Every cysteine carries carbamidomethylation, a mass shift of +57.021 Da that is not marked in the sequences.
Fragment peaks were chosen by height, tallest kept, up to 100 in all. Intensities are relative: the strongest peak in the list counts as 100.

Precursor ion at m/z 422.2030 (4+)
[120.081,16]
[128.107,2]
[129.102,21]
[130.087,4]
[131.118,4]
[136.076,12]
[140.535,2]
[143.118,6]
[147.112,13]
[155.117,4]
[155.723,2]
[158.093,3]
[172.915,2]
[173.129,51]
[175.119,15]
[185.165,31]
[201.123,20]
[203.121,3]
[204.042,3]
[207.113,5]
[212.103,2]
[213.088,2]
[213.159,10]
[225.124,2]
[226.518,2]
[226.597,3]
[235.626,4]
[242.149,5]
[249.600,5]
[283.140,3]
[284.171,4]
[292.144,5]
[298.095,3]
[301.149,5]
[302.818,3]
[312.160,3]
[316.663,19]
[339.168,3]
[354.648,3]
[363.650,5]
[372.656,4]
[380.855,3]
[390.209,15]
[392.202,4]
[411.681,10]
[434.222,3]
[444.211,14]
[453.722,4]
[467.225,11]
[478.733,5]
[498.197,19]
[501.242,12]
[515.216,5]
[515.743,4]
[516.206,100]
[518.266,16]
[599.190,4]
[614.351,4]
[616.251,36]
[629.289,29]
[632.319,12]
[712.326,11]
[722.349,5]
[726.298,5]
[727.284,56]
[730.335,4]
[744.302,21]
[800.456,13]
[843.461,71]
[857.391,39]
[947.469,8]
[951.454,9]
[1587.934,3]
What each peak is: [(129.102, "y1-H2O"), (130.087, "y1-NH3"), (147.112, "y1"), (173.129, "int TV-CO"), (185.165, "int VI-CO"), (201.123, "int TV"), (213.159, "int VI"), (242.149, "int IQ"), (249.600, "b4-H2O²⁺"), (284.171, "y2"), (298.095, "int CH"), (363.650, "y6-H2O²⁺"), (372.656, "y6²⁺"), (478.733, "y8²⁺"), (498.197, "b4-H2O"), (516.206, "b4"), (616.251, "y5"), (629.289, "b5"), (712.326, "b6-H2O"), (726.298, "y6-H2O"), (727.284, "y6-NH3"), (730.335, "b6"), (744.302, "y6"), (857.391, "y7")]
Rank 1: ERDDITVIQGDCHK, 99%
Calculated monoisotopic mass: 1684.7839 Da; Mass error: -0.6 ppm; Backbone bonds with an ion: 8 of 13; From protein: G-protein coupled receptors family 1 profile domain-containing protein (NEMVEDRAFT_v1g241447, A7RXX4); Residues: 212-225; Species: Nematostella vectensis; Order not shown by the fragments: E1-D4, G10-C12

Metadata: Species of origin: Nematostella vectensis. Proteins were proteolysed with trypsin. Instrument | Q Exactive. These are deconvoluted peaks, so an ion of higher charge, the precursor included, can appear at its 1+ m/z.